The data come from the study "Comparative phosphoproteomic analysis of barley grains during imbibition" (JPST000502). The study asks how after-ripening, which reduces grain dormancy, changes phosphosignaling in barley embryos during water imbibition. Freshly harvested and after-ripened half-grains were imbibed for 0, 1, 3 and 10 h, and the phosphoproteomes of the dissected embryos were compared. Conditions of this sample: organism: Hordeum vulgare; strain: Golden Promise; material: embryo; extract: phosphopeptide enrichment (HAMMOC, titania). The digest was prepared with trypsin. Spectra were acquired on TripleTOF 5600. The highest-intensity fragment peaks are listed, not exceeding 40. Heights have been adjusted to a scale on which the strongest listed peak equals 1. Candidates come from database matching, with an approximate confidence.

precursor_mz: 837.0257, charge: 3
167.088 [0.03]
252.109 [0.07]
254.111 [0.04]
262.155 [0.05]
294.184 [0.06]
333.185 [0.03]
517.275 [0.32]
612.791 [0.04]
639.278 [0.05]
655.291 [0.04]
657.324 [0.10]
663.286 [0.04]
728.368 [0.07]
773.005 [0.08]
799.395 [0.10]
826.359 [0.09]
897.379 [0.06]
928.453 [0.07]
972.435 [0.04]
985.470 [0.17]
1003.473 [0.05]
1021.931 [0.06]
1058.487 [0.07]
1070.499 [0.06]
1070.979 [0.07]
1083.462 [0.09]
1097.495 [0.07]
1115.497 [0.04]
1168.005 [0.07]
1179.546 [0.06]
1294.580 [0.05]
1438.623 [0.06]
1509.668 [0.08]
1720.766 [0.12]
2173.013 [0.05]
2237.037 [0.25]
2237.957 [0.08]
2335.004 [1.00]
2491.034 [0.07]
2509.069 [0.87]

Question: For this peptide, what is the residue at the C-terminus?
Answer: Residue: arginine (R).

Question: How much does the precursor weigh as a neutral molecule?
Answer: 2508.055 Da, the result of (m/z minus 1.00728) times 3.

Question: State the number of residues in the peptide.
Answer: Its length is 25 residues.

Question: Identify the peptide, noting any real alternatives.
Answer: SSPPVM(ox)TTNSVDGHGEAAAS(ph)PSASR
Match probability: 0.99

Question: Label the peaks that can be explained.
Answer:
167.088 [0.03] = ?
252.109 [0.07] = int. GHG
254.111 [0.04] = b3-H2O+
262.155 [0.05] = y2+
294.184 [0.06] = int. PPV
333.185 [0.03] = y3+
517.275 [0.32] = y5+
612.791 [0.04] = ?
639.278 [0.05] = y13++
655.291 [0.04] = ?
657.324 [0.10] = y7-H3PO4+
663.286 [0.04] = ?
728.368 [0.07] = y8-H3PO4+
773.005 [0.08] = ?
799.395 [0.10] = y9-H3PO4+
826.359 [0.09] = y8+
897.379 [0.06] = y9+
928.453 [0.07] = y10-H3PO4+
972.435 [0.04] = y20-H3PO4++
985.470 [0.17] = y11-H3PO4+
1003.473 [0.05] = ?
1021.931 [0.06] = ?
1058.487 [0.07] = ?
1070.499 [0.06] = y22-H3PO4++
1070.979 [0.07] = ?
1083.462 [0.09] = y11+
1097.495 [0.07] = ?
1115.497 [0.04] = ?
1168.005 [0.07] = y23++
1179.546 [0.06] = y13-H3PO4+
1294.580 [0.05] = y14-H3PO4+
1438.623 [0.06] = ?
1509.668 [0.08] = ?
1720.766 [0.12] = ?
2173.013 [0.05] = ?
2237.037 [0.25] = y23-H3PO4+
2237.957 [0.08] = y22+
2335.004 [1.00] = y23+
2491.034 [0.07] = ?
2509.069 [0.87] = prec+

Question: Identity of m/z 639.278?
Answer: The ion at m/z 639.278 is y13++, corresponding to the last 13 residues (GHGEAAASPSASR), charge 2+.

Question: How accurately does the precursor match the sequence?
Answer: The theoretical value, m/z 837.0269, yields a relative error of -1.4 ppm.